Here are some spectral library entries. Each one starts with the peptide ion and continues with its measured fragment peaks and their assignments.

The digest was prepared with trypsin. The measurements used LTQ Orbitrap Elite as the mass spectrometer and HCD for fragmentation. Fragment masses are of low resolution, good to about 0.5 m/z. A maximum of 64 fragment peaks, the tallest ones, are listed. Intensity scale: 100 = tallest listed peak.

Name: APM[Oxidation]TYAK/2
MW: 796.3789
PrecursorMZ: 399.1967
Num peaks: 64
101.1 2
111.1 1
127.1 3
129.1 15 y_1-H2O
130.1 11
136.1 2
141.1 13 a_2
147.1 15 y_1
153.2 3
169.1 5 b_2
175.1 2
181.1 2
199.1 1
200.1 1
218.2 8 y_2
219.2 1
237.1 1
245.2 7
249.0 3
265.1 1
282.2 1
283.3 2
318.2 3
322.8 2
328.2 2
330.3 1
331.9 45
332.7 1
336.2 2
346.2 4
354.8 7
358.3 1
363.8 100 y_6^2
381.2 6 y_3
382.2 1 y_3 M+1
390.5 1
412.1 2
417.2 2
419.2 1
464.3 1
465.3 2 y_4-NH3
481.3 2
482.3 13 y_4
483.2 4 y_4 M+1
488.3 1
509.2 4
516.2 2
534.2 1
547.3 1
552.3 3 a_5
562.3 2 b_5-H2O
565.3 16
566.3 4
580.2 3 b_5
581.2 1 b_5 M+1
594.3 3
598.3 2
611.3 2
629.3 16 y_5
630.3 5 y_5 M+1
662.4 7
663.4 3
726.4 7 y_6
727.4 2 y_6 M+1
Match confidence: 0.99

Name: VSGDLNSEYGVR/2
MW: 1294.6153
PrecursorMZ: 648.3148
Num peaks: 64
129.1 28
136.0 34 imm(Y)
159.1 42 a_2
172.9 33
175.0 23 y_1
186.1 35
187.0 57 b_2
200.1 32
260.1 45
314.2 22 y_3-NH3
331.0 44
373.2 45
394.9 27
460.4 21 y_8-H2O^2
470.3 40
471.9 27
480.6 22
487.0 28
494.3 48 y_4
495.6 36
502.2 24
506.7 25
524.1 26
525.3 30
531.3 32
536.1 43
537.1 30
539.1 26
540.2 26
543.4 56
544.5 23
550.8 28
551.9 24
555.6 58
559.5 41
565.6 25
567.1 27
570.9 44
573.6 29
575.6 33
577.4 21
581.3 27
586.6 35
588.2 23
589.2 35
590.5 47
595.4 23
599.4 26
612.4 33
619.5 24
630.5 39
632.5 24
643.1 26
710.4 100 y_6
711.2 22 y_6 M+1
824.5 89 y_7
825.5 32 y_7 M+1
833.3 29
926.4 23
937.5 47 y_8
1109.6 76 y_10
1110.6 62 y_10 M+1
1196.6 56 y_11
1197.6 34 y_11 M+1
Match confidence: 0.99

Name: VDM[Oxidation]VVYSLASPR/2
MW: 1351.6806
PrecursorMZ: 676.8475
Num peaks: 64
129.1 9
136.1 7 imm(Y)
157.1 39 y_1-H2O
173.2 7
175.2 11 y_1
185.1 27
187.1 8 a_2
201.1 11
219.1 13
235.0 6
247.2 9
256.1 8
262.2 12
263.1 19
272.2 14 y_2
298.2 8
314.1 6
342.2 6 y_3-NH3
346.1 11
359.2 22 y_3
362.1 74 b_3
363.2 7 b_3 M+1
389.0 6
390.1 7
401.2 6
409.0 10
430.2 22 y_4
433.2 10 a_4
461.2 29 b_4
462.2 7 b_4 M+1
468.1 8
497.7 9
506.5 6
507.4 10
510.2 13
542.4 9
543.3 18 y_5
544.5 6 y_5 M+1
561.2 6
571.0 6
597.5 7
609.2 12
612.4 10 y_6-H2O
630.4 38 y_6
631.4 14 y_6 M+1
636.1 7
642.5 6
644.8 10
658.3 7
659.4 10
667.8 10 parent-H2O^2
696.4 7
793.5 100 y_7
794.5 33 y_7 M+1
840.4 26
892.6 83 y_8
893.6 33 y_8 M+1
969.6 24
991.7 33 y_9
992.6 10 y_9 M+1
1080.5 6
1098.5 13
1169.6 26
1240.6 14
Match confidence: 0.99

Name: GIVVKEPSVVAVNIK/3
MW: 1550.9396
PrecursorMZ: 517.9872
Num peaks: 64
143.1 100 a_2
144.1 7
147.1 7 y_1
171.1 60 b_2
199.2 9
200.1 6
214.2 6
225.2 8
228.2 14
240.1 10
260.2 7 y_2
270.2 20 b_3
285.2 12
286.2 8
322.4 16 y_6^2
327.3 11
357.3 18 y_3-NH3
369.3 6 b_4
370.3 6
374.3 17 y_3
384.3 5
385.3 6
398.3 7
438.3 8
442.3 6
455.3 6
456.3 33 y_4-NH3
457.3 8 y_4-NH3 M+1
464.0 13 y_9^2
473.3 33 y_4
474.4 8 y_4 M+1
497.2 25
541.4 15
544.4 92 y_5
545.4 24 y_5 M+1
592.5 49 y_11^2
593.4 5
622.4 7
626.5 18 b_6
633.1 6 y_12-H2O^2
640.4 14
641.8 23 y_12^2
642.5 19
643.5 75 y_6
644.5 23 y_6 M+1
682.7 10 y_13-H2O^2
691.4 28 y_13^2
692.1 32
739.5 10
742.5 12 y_7
792.5 25 b_8-H2O
793.5 11 b_8-H2O M+1
810.5 25 b_8
811.5 11 b_8 M+1
829.6 6 y_8
891.6 7 b_9-H2O
909.6 32 b_9
910.6 14 b_9 M+1
926.7 66 y_9
927.6 35 y_9 M+1
928.6 8
1055.6 22 y_10
1056.6 12 y_10 M+1
1183.8 5 y_11
Match confidence: 0.99

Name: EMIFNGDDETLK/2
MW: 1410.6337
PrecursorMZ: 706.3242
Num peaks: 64
129.1 12 y_1-H2O
147.0 20 y_1
157.0 9
167.1 11
174.1 15
185.1 34
202.1 23
203.1 6
207.1 6
215.1 8
217.1 8
233.1 74 a_2
234.1 7
243.1 13 b_2-H2O
245.1 8
260.2 13 y_2
261.1 92 b_2
262.1 14
313.2 9
314.1 7
328.2 12
331.2 13
332.2 15
343.3 48 y_3-H2O
344.3 14
349.1 23
350.2 8
356.2 14 b_3-H2O
361.2 10 y_3
374.2 19 b_3
432.2 7
444.3 22
445.3 9
472.3 9 y_4-H2O
490.4 12 y_4
514.3 6
605.4 14 y_5
614.1 6
671.4 7
683.4 7
720.3 6 y_6
745.3 6
777.4 50 y_7
778.4 17 y_7 M+1
859.5 15
860.6 18
874.4 20 y_8-NH3
875.4 6 y_8-NH3 M+1
891.5 70 y_8
892.5 28 y_8 M+1
960.6 19
961.5 24
962.5 9
1020.6 7 y_9-H2O
1021.4 14 y_9-NH3
1038.5 100 y_9
1039.5 32 y_9 M+1
1061.6 24
1062.7 23
1063.7 12
1151.7 26 y_10
1152.6 14
1209.6 10
1210.7 7
Match confidence: 0.99